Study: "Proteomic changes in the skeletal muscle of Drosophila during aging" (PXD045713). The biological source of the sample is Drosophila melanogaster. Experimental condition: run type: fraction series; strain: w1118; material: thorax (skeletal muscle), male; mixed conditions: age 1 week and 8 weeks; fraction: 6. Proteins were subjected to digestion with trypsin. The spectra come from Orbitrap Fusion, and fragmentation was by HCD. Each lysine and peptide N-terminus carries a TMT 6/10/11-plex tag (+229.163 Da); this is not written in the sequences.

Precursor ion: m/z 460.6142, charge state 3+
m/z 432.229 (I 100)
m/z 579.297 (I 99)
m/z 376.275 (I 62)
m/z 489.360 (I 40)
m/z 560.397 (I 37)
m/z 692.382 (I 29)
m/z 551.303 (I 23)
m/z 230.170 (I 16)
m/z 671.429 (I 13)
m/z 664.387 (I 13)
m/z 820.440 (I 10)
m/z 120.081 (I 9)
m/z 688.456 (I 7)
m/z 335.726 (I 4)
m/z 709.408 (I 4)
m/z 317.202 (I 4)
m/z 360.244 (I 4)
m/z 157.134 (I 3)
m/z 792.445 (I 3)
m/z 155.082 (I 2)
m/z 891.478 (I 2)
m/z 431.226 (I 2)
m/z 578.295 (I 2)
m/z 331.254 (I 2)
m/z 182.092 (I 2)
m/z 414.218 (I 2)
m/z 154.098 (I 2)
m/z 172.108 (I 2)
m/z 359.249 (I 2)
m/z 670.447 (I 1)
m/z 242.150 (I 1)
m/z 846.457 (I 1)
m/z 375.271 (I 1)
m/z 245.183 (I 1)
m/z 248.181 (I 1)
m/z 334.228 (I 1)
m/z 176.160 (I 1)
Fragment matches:
- 120.08: immonium F
- 230.17: cleaved tag
- 242.15: LQ internal
- 245.18: y2^2
- 317.20: b1
- 359.25: y1-17
- 376.28: y1
- 414.22: b2-18
- 432.23: b2
- 489.36: y2
- 551.30: a3
- 560.40: y3
- 579.30: b3
- 664.39: a4
- 670.45: y4-18
- 671.43: y4-17
- 688.46: y4
- 692.38: b4
- 792.45: a5
- 820.44: b5
- 891.48: b6
Candidate peptides:
#1 SDFLQALK (prob. 0.99)
Precursor error: -1.3 ppm
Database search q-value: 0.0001
Taxon: Drosophila melanogaster
Measured neutral mass: 1378.821 Da
Residues whose order the peaks leave open: none